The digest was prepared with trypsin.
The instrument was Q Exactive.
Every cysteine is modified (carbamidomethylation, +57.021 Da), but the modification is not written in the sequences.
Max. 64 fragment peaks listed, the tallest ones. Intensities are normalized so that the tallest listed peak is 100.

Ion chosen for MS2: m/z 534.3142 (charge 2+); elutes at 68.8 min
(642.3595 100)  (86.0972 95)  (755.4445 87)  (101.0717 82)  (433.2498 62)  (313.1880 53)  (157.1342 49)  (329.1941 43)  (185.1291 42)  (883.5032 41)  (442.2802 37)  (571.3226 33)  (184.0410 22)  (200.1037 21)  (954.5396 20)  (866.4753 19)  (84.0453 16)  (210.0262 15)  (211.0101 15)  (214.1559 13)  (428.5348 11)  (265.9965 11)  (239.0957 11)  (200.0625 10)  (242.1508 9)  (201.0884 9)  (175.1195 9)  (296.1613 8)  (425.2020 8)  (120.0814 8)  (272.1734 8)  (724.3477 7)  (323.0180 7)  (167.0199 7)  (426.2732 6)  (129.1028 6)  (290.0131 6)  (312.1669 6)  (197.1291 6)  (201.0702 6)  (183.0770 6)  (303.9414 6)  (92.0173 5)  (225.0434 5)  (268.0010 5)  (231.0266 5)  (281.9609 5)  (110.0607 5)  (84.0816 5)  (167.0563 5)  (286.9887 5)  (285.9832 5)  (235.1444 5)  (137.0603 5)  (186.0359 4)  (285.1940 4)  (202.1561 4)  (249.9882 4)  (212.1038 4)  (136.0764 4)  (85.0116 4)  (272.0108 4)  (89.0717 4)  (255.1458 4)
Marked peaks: 175.1195 = y1, 272.1734 = y2, 329.1941 = y3, 442.2802 = y4, 571.3226 = y5, 642.3595 = y6, 755.4445 = y7, 883.5032 = y8, 954.5396 = y9, 185.1291 = b2, 313.1880 = b3, 426.2732 = b4, 255.1458 = y2-NH3, 312.1669 = y3-NH3, 866.4753 = y8-NH3, 433.2498 = y8-H2O(2+), 296.1613 = b3-NH3, 157.1342 = a2, 285.1940 = a3, 183.0770 = internal AE-H2O, 200.1037 = internal AQ, 201.0884 = internal AE, 214.1559 = internal QL-CO, 242.1508 = internal QL, 84.0453 = imm E-H2O, 86.0972 = imm L/I, 101.0717 = imm Q
Leading candidate: LAQLAEIGPR
Confidence: confident
Monoisotopic mass: 1066.6135 Da
Precursor error: +0.3 ppm
Cleavages seen: 9 of 9
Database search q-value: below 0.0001
Precursor neutral mass: 1066.614 Da
Residues whose order the peaks leave open: none